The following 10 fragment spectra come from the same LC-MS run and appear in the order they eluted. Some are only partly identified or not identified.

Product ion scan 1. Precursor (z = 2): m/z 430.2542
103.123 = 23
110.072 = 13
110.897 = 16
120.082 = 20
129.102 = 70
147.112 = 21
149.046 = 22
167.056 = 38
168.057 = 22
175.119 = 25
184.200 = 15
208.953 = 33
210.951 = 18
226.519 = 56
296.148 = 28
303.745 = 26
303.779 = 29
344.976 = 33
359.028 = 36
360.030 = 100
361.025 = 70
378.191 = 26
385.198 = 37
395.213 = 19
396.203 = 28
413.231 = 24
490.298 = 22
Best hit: unassigned

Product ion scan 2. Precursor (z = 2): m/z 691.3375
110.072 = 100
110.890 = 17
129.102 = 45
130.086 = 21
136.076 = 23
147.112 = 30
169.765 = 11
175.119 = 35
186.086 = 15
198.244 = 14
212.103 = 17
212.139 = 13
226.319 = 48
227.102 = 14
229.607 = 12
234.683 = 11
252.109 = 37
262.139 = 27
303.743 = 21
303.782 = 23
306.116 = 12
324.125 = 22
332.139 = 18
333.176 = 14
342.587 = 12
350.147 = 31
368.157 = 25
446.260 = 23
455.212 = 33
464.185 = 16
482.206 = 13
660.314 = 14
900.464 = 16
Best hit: ETHNPELDLADK (90%)
Formula: C58H92N16O23
Calculated monoisotopic mass: 1380.6521 Da
Matched intensity: 57%
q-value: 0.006
Taxon: Drosophila melanogaster
Ion assignments:
110.072 = 100 (immonium H)
110.890 = 17 (none)
129.102 = 45 (y1-H2O)
130.086 = 21 (y1-NH3)
136.076 = 23 (none)
147.112 = 30 (y1)
169.765 = 11 (none)
175.119 = 35 (none)
186.086 = 15 (none)
198.244 = 14 (none)
212.103 = 17 (NP internal)
212.139 = 13 (none)
226.319 = 48 (none)
227.102 = 14 (PE internal)
229.607 = 12 (none)
234.683 = 11 (none)
252.109 = 37 (HN internal)
262.139 = 27 (y2)
303.743 = 21 (none)
303.782 = 23 (none)
306.116 = 12 (none)
324.125 = 22 (none)
332.139 = 18 (none)
333.176 = 14 (y3)
342.587 = 12 (none)
350.147 = 31 (b3-H2O)
368.157 = 25 (b3)
446.260 = 23 (y4)
455.212 = 33 (PELD internal)
464.185 = 16 (b4-H2O)
482.206 = 13 (none)
660.314 = 14 (none)
900.464 = 16 (y8)

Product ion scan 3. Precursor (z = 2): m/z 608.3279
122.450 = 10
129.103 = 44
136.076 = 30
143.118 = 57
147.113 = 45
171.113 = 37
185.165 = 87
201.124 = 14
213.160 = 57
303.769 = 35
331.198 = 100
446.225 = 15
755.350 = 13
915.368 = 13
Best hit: VLVEETVDPSK (85%); else something else (15%)
Formula: C53H90N12O20
Calculated monoisotopic mass: 1214.6394 Da
Matched intensity: 65%
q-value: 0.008
Taxon: Drosophila melanogaster
Ion assignments:
122.450 = 10 (none)
129.103 = 44 (y1-H2O)
136.076 = 30 (none)
143.118 = 57 (none)
147.113 = 45 (y1)
171.113 = 37 (none)
185.165 = 87 (a2)
201.124 = 14 (TV internal)
213.160 = 57 (b2)
303.769 = 35 (none)
331.198 = 100 (y3)
446.225 = 15 (y4)
755.350 = 13 (none)
915.368 = 13 (none)

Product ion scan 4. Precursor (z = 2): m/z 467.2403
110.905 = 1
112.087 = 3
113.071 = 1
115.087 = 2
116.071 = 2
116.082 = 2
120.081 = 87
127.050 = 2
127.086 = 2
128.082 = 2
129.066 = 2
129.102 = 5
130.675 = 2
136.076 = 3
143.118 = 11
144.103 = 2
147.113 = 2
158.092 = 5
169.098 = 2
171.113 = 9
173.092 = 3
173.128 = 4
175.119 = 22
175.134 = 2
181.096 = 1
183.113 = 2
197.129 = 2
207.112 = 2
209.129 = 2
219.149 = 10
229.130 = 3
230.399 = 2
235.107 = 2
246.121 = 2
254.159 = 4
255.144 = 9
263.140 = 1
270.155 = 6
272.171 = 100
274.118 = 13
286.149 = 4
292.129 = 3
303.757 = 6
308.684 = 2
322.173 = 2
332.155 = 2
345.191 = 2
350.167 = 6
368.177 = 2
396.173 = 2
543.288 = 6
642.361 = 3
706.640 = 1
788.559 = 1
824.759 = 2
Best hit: GSFVGVDPR (30%); else something else (70%)
Ion assignments:
110.905 = 1 (none)
112.087 = 3 (immonium R-NH3)
113.071 = 1 (none)
115.087 = 2 (none)
116.071 = 2 (none)
116.082 = 2 (none)
120.081 = 87 (immonium F)
127.050 = 2 (b2-H2O)
127.086 = 2 (none)
128.082 = 2 (none)
129.066 = 2 (none)
129.102 = 5 (none)
130.675 = 2 (none)
136.076 = 3 (none)
143.118 = 11 (none)
144.103 = 2 (none)
147.113 = 2 (none)
158.092 = 5 (y1-NH3)
169.098 = 2 (none)
171.113 = 9 (none)
173.092 = 3 (none)
173.128 = 4 (none)
175.119 = 22 (y1)
175.134 = 2 (none)
181.096 = 1 (none)
183.113 = 2 (none)
197.129 = 2 (none)
207.112 = 2 (SF-CO internal)
209.129 = 2 (none)
219.149 = 10 (none)
229.130 = 3 (none)
230.399 = 2 (none)
235.107 = 2 (SF internal)
246.121 = 2 (none)
254.159 = 4 (y2-H2O)
255.144 = 9 (y2-NH3)
263.140 = 1 (y5-H2O++)
270.155 = 6 (none)
272.171 = 100 (y2)
274.118 = 13 (b3-H2O)
286.149 = 4 (none)
292.129 = 3 (b3)
303.757 = 6 (none)
308.684 = 2 (none)
322.173 = 2 (none)
332.155 = 2 (none)
345.191 = 2 (none)
350.167 = 6 (none)
368.177 = 2 (none)
396.173 = 2 (none)
543.288 = 6 (y5)
642.361 = 3 (y6)
706.640 = 1 (none)
788.559 = 1 (none)
824.759 = 2 (none)

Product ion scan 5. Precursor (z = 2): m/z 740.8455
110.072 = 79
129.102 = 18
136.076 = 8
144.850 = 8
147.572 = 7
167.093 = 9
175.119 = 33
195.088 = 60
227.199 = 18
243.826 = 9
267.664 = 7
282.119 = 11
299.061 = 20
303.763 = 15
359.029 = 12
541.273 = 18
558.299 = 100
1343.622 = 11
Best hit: HGSYSYLDPTGQR (90%)
Formula: C64H93N19O22
Calculated monoisotopic mass: 1479.6743 Da
Matched intensity: 74%
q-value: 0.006
Taxon: Drosophila melanogaster
Ion assignments:
110.072 = 79 (immonium H)
129.102 = 18 (none)
136.076 = 8 (immonium Y)
144.850 = 8 (none)
147.572 = 7 (none)
167.093 = 9 (a2)
175.119 = 33 (y1)
195.088 = 60 (b2)
227.199 = 18 (none)
243.826 = 9 (none)
267.664 = 7 (none)
282.119 = 11 (b3)
299.061 = 20 (none)
303.763 = 15 (none)
359.029 = 12 (none)
541.273 = 18 (y5-NH3)
558.299 = 100 (y5)
1343.622 = 11 (y12)

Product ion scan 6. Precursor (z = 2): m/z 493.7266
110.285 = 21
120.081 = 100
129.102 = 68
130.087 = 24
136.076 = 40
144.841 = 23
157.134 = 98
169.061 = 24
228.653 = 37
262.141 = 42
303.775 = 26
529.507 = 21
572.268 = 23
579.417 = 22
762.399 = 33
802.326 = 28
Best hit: ALDDFYDK (80%); else something else (20%)
Ion assignments:
110.285 = 21 (none)
120.081 = 100 (immonium F)
129.102 = 68 (y1-H2O)
130.087 = 24 (y1-NH3)
136.076 = 40 (immonium Y)
144.841 = 23 (none)
157.134 = 98 (a2)
169.061 = 24 (none)
228.653 = 37 (none)
262.141 = 42 (y2)
303.775 = 26 (none)
529.507 = 21 (none)
572.268 = 23 (y4)
579.417 = 22 (none)
762.399 = 33 (none)
802.326 = 28 (y6)

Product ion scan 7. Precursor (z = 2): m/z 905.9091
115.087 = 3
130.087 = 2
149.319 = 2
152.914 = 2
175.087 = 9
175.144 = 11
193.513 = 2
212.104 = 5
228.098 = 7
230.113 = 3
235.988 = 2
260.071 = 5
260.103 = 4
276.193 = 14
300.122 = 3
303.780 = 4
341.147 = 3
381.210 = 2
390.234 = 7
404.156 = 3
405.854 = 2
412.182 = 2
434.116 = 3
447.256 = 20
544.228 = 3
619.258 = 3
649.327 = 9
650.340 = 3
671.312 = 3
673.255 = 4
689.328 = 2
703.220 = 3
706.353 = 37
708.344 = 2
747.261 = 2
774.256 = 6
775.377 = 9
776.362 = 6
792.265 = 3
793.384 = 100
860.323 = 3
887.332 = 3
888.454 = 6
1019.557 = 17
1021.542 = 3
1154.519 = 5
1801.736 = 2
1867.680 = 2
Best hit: unidentified

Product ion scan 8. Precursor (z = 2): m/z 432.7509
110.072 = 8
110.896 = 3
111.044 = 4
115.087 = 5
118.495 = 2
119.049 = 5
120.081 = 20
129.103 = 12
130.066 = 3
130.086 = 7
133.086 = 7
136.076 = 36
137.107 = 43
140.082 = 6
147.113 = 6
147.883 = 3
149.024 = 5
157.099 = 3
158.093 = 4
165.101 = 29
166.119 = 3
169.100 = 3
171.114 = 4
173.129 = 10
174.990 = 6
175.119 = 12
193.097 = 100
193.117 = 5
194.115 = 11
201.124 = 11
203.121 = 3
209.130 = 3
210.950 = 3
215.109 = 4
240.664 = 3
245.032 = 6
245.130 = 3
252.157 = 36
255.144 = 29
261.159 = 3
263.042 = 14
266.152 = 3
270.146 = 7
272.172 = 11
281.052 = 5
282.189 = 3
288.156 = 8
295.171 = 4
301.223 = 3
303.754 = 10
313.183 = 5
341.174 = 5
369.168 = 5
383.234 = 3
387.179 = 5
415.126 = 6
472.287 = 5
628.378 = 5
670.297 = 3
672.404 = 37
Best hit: no peptide assigned

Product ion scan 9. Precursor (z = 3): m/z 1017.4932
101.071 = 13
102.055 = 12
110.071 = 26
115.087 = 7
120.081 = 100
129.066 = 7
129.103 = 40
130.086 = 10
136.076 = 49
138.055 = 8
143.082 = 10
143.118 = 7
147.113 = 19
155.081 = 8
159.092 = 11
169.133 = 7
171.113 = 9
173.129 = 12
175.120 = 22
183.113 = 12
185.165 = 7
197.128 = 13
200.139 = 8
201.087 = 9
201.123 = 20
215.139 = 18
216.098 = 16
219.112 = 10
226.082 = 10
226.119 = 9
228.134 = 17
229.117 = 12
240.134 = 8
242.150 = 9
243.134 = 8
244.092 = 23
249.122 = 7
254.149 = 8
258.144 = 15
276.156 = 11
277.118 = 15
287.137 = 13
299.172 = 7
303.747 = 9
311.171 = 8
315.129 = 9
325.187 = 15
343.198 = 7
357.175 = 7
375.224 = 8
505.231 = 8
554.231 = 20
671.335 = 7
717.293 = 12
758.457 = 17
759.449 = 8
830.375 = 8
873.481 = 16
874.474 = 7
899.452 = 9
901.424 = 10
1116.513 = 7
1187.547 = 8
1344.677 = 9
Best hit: not identified

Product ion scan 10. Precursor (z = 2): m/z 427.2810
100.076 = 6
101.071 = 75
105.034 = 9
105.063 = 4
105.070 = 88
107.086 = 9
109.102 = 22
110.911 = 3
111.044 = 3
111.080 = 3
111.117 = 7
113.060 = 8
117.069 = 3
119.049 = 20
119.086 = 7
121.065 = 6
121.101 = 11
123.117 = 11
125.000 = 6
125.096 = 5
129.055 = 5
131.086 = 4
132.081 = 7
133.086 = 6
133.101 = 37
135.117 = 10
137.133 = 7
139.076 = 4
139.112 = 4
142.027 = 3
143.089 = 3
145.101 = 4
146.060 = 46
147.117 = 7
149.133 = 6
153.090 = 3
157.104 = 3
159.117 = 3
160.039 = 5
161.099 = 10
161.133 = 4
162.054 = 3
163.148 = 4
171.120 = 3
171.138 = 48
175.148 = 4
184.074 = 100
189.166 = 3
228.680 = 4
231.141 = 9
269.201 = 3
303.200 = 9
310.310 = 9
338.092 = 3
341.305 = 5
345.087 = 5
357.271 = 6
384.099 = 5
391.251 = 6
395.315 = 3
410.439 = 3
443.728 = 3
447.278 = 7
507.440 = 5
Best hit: unknown

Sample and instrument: The sample originates from Drosophila melanogaster. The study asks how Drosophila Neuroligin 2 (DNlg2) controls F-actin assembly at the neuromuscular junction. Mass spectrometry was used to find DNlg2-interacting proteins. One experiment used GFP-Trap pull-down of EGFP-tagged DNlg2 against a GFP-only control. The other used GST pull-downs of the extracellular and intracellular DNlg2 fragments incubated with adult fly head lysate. Conditions of this sample: extract: affinity pull-down. The protease used was trypsin. Note that the data were acquired on Q Exactive with HCD fragmentation.